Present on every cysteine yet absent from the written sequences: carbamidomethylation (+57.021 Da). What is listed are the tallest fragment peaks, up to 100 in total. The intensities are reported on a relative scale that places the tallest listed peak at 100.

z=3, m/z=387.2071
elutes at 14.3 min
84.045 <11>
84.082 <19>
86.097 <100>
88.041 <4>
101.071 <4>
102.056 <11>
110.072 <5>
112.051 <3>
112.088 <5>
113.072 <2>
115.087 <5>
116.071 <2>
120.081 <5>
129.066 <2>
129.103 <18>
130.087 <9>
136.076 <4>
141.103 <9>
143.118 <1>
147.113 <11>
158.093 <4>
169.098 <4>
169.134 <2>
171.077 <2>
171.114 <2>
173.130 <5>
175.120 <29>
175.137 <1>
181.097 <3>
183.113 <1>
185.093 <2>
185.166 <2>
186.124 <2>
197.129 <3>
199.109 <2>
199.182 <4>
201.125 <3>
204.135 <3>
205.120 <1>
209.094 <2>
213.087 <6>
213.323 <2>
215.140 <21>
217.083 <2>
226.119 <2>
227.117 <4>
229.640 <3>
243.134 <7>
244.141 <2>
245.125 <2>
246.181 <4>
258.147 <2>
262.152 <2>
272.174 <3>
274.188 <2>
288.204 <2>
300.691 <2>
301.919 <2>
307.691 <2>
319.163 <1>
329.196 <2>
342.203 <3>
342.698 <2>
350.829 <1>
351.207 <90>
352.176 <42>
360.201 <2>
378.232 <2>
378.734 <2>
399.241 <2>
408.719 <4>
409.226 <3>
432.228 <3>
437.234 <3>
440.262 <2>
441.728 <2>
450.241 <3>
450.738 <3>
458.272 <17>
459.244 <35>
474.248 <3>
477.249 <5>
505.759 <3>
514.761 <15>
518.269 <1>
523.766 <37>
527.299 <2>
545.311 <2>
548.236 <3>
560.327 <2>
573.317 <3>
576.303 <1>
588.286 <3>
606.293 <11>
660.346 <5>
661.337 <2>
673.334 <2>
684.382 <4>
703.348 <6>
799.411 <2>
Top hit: LETDSRPVSR (prob. 0.99)
Modified residues: none
Monoisotopic mass: 1158.5993 Da
Error: +0.1 ppm
Bond coverage: 8 of 9
From protein: Condensin-2 complex subunit G2 (NCAPG2, Q86XI2)
Location: 507-516
Precursor neutral mass: 1158.599 Da
Fragment matches: immonium E-H2O at 84.045; immonium L/I at 86.097; immonium D at 88.041; immonium E at 102.056; immonium R-NH3 at 112.088; y1-NH3 at 158.093; int PV-CO at 169.134; y1 at 175.120; int PV at 197.129; a2 at 215.140; int TD at 217.083; y4²⁺ at 229.640; b2 at 243.134; y2-H2O at 244.141; y2-NH3 at 245.125; y2 at 262.152; y5²⁺ at 307.691; y6-H2O²⁺ at 342.203; y6²⁺ at 351.207; y7²⁺ at 408.719; y4-H2O at 440.262; y8-H2O²⁺ at 450.241; y4 at 458.272; y8²⁺ at 459.244; y9-H2O²⁺ at 514.761; y9²⁺ at 523.766; y6-NH3 at 684.382; y7-NH3 at 799.411

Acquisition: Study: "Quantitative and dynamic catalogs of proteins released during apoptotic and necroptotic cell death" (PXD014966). Origin (species): Homo sapiens. Sample conditions: treatment: vehicle (DMSO); time: 7 h; method: label-free. Peptides were generated by digestion with trypsin. The method of fragmentation was HCD.